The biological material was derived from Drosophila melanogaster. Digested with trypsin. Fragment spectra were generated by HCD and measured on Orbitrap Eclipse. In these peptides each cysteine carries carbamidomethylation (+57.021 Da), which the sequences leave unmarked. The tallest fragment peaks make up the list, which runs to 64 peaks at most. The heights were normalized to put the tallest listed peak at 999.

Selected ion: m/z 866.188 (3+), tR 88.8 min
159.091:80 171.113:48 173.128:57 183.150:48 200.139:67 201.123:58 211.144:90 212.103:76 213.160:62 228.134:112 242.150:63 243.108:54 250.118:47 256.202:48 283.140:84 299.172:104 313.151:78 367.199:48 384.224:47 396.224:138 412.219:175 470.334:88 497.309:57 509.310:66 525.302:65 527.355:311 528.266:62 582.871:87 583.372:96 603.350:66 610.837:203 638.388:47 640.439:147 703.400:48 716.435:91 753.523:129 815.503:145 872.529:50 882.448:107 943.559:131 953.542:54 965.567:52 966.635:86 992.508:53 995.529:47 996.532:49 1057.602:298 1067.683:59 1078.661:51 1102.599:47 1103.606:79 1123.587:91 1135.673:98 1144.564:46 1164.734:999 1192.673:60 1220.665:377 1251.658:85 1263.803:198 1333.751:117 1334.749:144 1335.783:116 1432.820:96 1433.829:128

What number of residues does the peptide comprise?
Residues: 24.

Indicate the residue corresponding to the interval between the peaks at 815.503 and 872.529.
Observed 57.026, residue mass 57.021, matched to glycine (G).

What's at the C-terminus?
K, lysine.

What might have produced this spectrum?
KLFDVLVGANYIVPTNVLLGPLIK, probability 99%

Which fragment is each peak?
| m/z | ion |
|---|---|
| 470.334 | y4 |
| 527.355 | y5 |
| 640.439 | y6 |
| 753.523 | y7 |
| 966.635 | y9 |
| 1067.683 | y10 |
| 1164.734 | y11 |
| 582.871 | y11(2+) |
| 1263.803 | y12 |
| 603.350 | b5 |
| 716.435 | b6 |
| 815.503 | b7 |
| 872.529 | b8 |
| 943.559 | b9 |
| 1057.602 | b10 |
| 1220.665 | b11 |
| 610.837 | b11(2+) |
| 1333.751 | b12 |
| 1432.820 | b13 |
| 1192.673 | a11 |
| 171.113 | int(LG) |
| 183.150 | int(PL-CO) |
| 211.144 | int(PL) |
| 213.160 | int(VL) |
| 228.134 | int(VGA) |
| 243.108 | int(GAN) |
| 313.151 | int(PTN) |
| 412.219 | int(VPTN) |
| 525.302 | int(PTNVL) |
| 638.388 | int(PTNVLL) |
| 583.372 | y11(2+) iso1 |
| 1334.749 | b12 iso1 |
| 1433.829 | b13 iso1 |

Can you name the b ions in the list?
b5, b6, b7, b8, b9, b10, b11, b12 and b13.

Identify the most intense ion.
Peak at m/z 1164.734, assigned y11: the last 11 residues (PTNVLLGPLIK), charge 1+.

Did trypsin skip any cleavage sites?
1 in total, after K1.